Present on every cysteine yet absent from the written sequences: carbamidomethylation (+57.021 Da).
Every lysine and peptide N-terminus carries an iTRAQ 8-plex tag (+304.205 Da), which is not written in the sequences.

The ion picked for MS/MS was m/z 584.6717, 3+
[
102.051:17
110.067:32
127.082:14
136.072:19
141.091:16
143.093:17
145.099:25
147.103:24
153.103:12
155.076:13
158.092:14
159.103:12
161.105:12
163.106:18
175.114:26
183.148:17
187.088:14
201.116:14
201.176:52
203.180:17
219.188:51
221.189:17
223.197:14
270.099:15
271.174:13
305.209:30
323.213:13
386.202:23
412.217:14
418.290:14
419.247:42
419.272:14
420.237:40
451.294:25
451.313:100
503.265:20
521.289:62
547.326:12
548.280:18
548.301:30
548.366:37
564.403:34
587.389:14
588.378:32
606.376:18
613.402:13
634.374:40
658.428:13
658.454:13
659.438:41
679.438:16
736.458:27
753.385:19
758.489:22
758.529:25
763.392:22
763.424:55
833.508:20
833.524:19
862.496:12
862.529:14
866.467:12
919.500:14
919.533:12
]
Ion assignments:
ion	m/z
y1 +K	451.313
y2 +L	564.403
y3 +N[Deamidated]	679.438
y4 +G	736.458
y5 +P	833.508
b1 +D	420.237
b2 +T	521.289
b3 +I	634.374
b4 +E	763.424
b5 +V	862.496
b6 +G	919.500
a3	606.376
Potential peptides:
1. DTIEVGPGN[Deamidated]LK (98%)
Modifications: deamidation on N9
Explained intensity: 29%
Bond coverage: 10 of 10
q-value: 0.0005
Measured neutral mass: 1750.993 Da
Residues the ladder does not order: none

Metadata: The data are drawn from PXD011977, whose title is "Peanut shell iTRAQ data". Taxonomy: Arachis hypogaea. The sample: run type: fraction series; material: shell; extract: high-pH reversed-phase peptide fraction; itraq channels: mixed treatment conditions. enzyme=trypsin. The instrument used was TripleTOF 5600.